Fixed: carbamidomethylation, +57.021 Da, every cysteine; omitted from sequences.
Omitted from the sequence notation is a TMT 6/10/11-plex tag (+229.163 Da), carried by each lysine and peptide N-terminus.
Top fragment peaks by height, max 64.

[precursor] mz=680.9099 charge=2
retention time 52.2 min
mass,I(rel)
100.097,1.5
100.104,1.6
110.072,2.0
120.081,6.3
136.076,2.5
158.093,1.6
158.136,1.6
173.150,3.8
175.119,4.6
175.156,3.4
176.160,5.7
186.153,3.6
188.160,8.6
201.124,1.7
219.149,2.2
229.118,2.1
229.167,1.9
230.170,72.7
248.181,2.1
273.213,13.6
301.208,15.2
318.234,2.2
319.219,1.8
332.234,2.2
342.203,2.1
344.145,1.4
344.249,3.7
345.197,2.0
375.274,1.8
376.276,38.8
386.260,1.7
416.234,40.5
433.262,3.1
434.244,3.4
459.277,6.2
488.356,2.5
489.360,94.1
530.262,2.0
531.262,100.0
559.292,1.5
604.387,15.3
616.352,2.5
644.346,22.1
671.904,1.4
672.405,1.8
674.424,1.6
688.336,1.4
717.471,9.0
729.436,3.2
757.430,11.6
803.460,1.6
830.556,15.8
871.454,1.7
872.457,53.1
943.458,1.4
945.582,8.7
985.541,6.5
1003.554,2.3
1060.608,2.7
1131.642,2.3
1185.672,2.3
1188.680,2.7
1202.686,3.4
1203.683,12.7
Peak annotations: 201.124: DI-CO internal, 229.118: DI internal, 230.170: tag ion, 273.213: a1, 301.208: b1, 342.203: DIL internal, 344.145: DDI internal, 376.276: y1, 416.234: b2, 489.360: y2, 531.262: b3, 604.387: y3, 616.352: a4, 644.346: b4, 671.904: precursor-H2O++, 672.405: precursor-H2O++ isotope, 717.471: y4, 729.436: a5, 757.430: b5, 830.556: y5, 872.457: b6, 945.582: y6, 985.541: b7, 1060.608: y7
Ranking:
1. ADDILDLK, 0.99
Calculated monoisotopic mass: 1359.8015 Da; Precursor mass error: +2.7 ppm; Matched intensity: 82%; Bonds covered: 7 of 7; Protein's organism: Mus musculus; Observed mass: 1359.805 Da; Order taken from the database: none

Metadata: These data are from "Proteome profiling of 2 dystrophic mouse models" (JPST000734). Organism of origin: Mus musculus. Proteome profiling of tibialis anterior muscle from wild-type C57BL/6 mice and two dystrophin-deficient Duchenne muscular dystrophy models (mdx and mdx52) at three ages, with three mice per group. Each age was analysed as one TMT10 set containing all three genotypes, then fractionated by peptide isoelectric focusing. Sample conditions: strain: C57BL/6 background; material: tibialis anterior muscle; health: mixed: healthy and Duchenne muscular dystrophy models; multiplexed genotypes: wild type, mdx, mdx52 (3 mice each); fraction: IEF fraction 13. The digesting enzyme was trypsin. Acquisition details: instrument Q Exactive, fragmentation HCD.